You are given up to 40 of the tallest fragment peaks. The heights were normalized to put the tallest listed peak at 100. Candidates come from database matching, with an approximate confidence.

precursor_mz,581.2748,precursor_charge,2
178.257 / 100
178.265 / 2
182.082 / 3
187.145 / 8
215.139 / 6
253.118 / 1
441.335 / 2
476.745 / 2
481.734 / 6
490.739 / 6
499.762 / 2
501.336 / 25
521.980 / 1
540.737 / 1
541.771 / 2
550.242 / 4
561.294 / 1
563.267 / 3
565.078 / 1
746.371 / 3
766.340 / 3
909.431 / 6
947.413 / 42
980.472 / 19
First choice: TISKSGGDYAY
Confidence: strong, 90%
Mods: none
Molecular formula: C51H76N12O19
Precursor mass error: +0.1 ppm
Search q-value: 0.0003
Precursor neutral mass: 1160.535 Da
Interpreted peaks: 182.082 [y_1] | 253.118 [y_2] | 947.413 [y_9] | 215.139 [b_2] | 746.371 [b_8] | 909.431 [b_9] | 980.472 [b_10] | 490.739 [b_10++] | 481.734 [b_10-H2O++] | 187.145 [a_2]

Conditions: Sample from Homo sapiens. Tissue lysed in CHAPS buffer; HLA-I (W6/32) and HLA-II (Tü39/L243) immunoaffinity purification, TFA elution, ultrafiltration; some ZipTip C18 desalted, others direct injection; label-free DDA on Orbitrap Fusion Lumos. Recorded for this sample: material: brain tumor tissue; clinical group: medulloblastoma; extract: HLA class I immunoprecipitation (W6/32). Digestion enzyme: none used. Tandem mass spectra were obtained on Orbitrap Fusion Lumos by means of CID fragmentation.